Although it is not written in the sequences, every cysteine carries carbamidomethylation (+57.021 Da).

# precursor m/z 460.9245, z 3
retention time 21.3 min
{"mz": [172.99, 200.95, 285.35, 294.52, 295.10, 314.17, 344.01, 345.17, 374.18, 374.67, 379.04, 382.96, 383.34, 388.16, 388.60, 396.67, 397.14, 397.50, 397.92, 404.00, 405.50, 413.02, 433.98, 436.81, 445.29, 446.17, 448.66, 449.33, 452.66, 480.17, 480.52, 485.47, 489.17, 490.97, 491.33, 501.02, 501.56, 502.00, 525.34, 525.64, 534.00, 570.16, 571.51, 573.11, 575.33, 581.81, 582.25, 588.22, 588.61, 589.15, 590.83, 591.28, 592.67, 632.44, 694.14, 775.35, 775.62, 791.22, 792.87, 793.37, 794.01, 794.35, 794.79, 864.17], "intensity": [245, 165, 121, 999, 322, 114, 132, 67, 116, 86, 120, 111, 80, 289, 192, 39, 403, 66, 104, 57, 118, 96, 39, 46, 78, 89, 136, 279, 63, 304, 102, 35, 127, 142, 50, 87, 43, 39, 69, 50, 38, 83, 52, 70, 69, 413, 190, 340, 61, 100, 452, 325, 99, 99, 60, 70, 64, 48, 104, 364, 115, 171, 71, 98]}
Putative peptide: SIIVHGSVPSGATR
Match confidence: 99%
Alternatives: -
Monoisotopic mass: 1379.7521 Da
Explained intensity: 45%
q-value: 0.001
Protein: Galectin (A0AAU7BBU7)
Residues: 30-43
Precursor neutral mass: 1379.752 Da
Peak identities: a2 = 172.99; b2 = 200.95; y6 2+ = 294.52; b3 = 314.17; y7 2+ = 344.01; b8 2+ = 397.14; y4 = 404.00; b4 = 413.02; b9 2+ = 446.17; b10-H2O 2+ = 480.17; b10 2+ = 489.17; y5 = 490.97; y6-H2O = 570.16; y6 = 588.22; y12 2+ = 590.83; b7 = 694.14; b8-H2O = 775.35; b8 = 793.37

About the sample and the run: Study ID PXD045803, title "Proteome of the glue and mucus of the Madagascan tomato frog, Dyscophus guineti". The sample was prepared from Dyscophus guineti. Sample details: time: adult. The digest was prepared with trypsin. Instrument used: Q Exactive. Low-resolution MS/MS; allow 0.5 m/z on fragment masses.